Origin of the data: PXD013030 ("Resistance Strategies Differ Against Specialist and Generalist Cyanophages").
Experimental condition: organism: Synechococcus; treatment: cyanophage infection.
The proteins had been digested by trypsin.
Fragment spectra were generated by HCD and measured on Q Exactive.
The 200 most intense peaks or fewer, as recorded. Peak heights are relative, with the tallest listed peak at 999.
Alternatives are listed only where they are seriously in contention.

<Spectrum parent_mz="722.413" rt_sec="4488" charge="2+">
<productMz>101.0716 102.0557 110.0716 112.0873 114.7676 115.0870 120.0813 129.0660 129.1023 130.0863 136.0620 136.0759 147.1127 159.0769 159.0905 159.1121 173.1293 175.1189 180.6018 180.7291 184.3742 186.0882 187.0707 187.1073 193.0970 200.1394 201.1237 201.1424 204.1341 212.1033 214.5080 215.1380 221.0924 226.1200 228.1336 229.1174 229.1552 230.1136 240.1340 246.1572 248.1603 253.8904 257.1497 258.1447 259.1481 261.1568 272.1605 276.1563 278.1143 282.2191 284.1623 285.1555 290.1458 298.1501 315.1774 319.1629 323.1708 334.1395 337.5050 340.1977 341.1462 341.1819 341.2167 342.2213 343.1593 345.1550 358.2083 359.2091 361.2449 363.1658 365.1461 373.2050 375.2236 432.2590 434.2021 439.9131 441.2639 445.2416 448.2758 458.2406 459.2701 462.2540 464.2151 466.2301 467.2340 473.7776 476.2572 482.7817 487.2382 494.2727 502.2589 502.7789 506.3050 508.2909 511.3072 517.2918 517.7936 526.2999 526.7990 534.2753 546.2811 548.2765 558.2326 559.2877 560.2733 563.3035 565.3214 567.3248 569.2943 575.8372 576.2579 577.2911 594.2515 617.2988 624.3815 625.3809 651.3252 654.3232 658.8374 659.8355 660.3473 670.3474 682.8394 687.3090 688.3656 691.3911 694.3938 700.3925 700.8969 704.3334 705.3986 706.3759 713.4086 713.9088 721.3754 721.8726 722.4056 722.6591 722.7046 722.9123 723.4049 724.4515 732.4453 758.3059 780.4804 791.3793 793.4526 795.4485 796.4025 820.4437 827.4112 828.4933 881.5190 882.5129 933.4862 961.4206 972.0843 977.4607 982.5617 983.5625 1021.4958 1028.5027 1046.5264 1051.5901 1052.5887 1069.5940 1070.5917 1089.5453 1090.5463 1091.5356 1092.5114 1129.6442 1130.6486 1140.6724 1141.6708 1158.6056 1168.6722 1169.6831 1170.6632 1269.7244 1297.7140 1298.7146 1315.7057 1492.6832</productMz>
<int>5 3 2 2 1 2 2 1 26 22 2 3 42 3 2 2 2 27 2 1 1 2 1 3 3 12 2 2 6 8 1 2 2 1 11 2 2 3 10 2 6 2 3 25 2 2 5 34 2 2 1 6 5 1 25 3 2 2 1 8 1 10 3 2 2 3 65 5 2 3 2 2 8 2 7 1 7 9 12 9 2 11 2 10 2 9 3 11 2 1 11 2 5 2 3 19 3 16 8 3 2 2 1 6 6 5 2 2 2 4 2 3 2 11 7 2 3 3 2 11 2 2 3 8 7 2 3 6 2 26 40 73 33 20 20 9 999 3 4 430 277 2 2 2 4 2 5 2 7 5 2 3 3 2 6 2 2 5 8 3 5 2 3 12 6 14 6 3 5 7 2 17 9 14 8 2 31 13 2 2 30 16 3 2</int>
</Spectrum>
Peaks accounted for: 147.1127 is y_1; 276.1563 is y_2; 375.2236 is y_3; 462.2540 is y_4; 563.3035 is y_5; 820.4437 is y_8; 1129.6442 is y_11; 565.3214 is y_11^2+; 159.0769 is b_2; 315.1774 is b_3; 511.3072 is b_5; 624.3815 is b_6; 780.4804 is b_8; 881.5190 is b_9; 441.2639 is b_9^2+; 982.5617 is b_10; 1069.5940 is b_11; 1168.6722 is b_12; 1297.7140 is b_13; 129.1023 is y_1-H2O; 130.0863 is y_1-NH3; 258.1447 is y_2-H2O; 546.2811 is y_5-NH3; 704.3334 is y_7-NH3; 508.2909 is y_10-NH3^2+; 298.1501 is b_3-NH3; 494.2727 is b_5-NH3; 432.2590 is b_9-H2O^2+; 482.7817 is b_10-H2O^2+; 1051.5901 is b_11-H2O; 526.2999 is b_11-H2O^2+; 575.8372 is b_12-H2O^2+; 1140.6724 is a_12; 1269.7244 is a_13; 713.4086 is prec-H2O^2+; 722.4056 is prec^2+; 159.1121 is int(SV-CO); 187.1073 is int(SV); 201.1237 is int(VE-CO); 229.1174 is int(VE); 102.0557 is imm. E; 112.0873 is imm. R-NH3; 259.1481 is y_2-H2O M+1; 526.7990 is b_11-H2O^2+ M+1; 625.3809 is b_6 M+1; 713.9088 is prec-H2O^2+ M+1; 722.9123 is prec^2+ M+1; 723.4049 is prec^2+ M+2; 882.5129 is b_9 M+1; 983.5625 is b_10 M+1; 1052.5887 is b_11-H2O M+1; 1070.5917 is b_11 M+1; 1130.6486 is y_11 M+1; 1141.6708 is a_12 M+1; 1169.6831 is b_12 M+1; 1298.7146 is b_13 M+1
Candidate peptides:
#1 TGRPVLVGTTSVEK, near certain
Modified residues: none; Intensity explained: 77%; Bonds covered: 10 of 13; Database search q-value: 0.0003